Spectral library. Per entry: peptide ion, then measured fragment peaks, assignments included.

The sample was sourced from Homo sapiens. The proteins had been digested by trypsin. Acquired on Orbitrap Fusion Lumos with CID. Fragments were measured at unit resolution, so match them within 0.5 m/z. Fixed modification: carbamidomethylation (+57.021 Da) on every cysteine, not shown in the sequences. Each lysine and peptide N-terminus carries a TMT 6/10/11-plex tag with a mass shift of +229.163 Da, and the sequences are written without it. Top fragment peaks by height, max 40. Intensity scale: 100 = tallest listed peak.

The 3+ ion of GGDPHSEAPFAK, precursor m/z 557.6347
[
235.02: 3
346.23: 2
376.24: 2 "y_1"
455.34: 3 "b_7(2+)"
459.24: 53 "b_3"
460.20: 7 "b_3 13C"
490.71: 10 "b_8(2+)"
504.26: 2
506.52: 1
513.47: 7
515.97: 2
522.22: 4
523.15: 1
524.84: 1
537.07: 2
540.51: 2
541.98: 2
545.45: 4
548.53: 4
549.33: 2
551.18: 3
563.46: 2
581.99: 1
589.32: 3
597.97: 11 "y_9-H2O(2+)"
605.30: 1
606.93: 100 "y_9(2+)"
608.01: 3
612.75: 1
623.45: 3
634.09: 1
648.17: 2
666.48: 2
683.98: 2 "y_11-H2O(2+)"
684.69: 3
690.53: 4
691.39: 11 "y_4"
692.53: 4 "y_4 13C"
762.34: 1
978.55: 2 "y_7"
]
ID confidence: high, 99%

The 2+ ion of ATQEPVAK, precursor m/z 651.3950
[
230.24: 39
273.19: 26 "a_1"
301.19: 34 "b_1"
376.13: 29 "y_1"
402.37: 24 "b_2"
428.98: 54
500.73: 30
503.22: 31
505.18: 26
512.14: 26 "b_3-H2O"
514.49: 25
529.90: 44
573.15: 30
575.48: 26
591.16: 33
605.37: 80
616.81: 52
619.28: 68
620.41: 26
624.82: 36
627.44: 86
628.41: 33
629.48: 35
631.28: 66
633.57: 100
642.55: 64 "precursor-H2O(2+)"
643.32: 69 "y_4"
657.40: 25
659.26: 58 "b_4"
697.38: 41
714.46: 25
855.36: 31 "b_6"
926.44: 42 "b_7"
944.48: 32
1001.54: 53 "y_7"
1072.69: 24
1144.62: 26
1145.62: 57
1146.65: 37
1147.77: 36
]
ID confidence: high, 99%

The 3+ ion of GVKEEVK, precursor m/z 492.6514
[
230.16: 6
358.28: 3
372.27: 3 "b_3(2+)"
376.22: 6 "y_1"
386.27: 2 "b_2"
422.96: 3
436.87: 11 "b_4(2+)"
444.70: 2
466.81: 2
474.42: 1
475.38: 8 "y_2"
476.44: 1 "y_2 13C"
477.50: 1
483.83: 1
486.82: 8 "precursor-H2O(3+)"
501.40: 13 "b_5(2+)"
518.18: 1
518.80: 1
536.91: 1
546.00: 7 "y_5(2+)"
550.91: 4 "b_6(2+)"
559.74: 6
560.44: 2
581.20: 1
595.37: 2 "y_6(2+)"
604.33: 4 "y_3"
623.85: 16
624.47: 5
629.07: 1
650.80: 4
651.49: 6
652.47: 6
659.98: 100
660.89: 44
661.51: 48
662.68: 2
675.08: 2
733.43: 2 "y_4"
1161.74: 3
1165.76: 2
]
ID confidence: high, 99%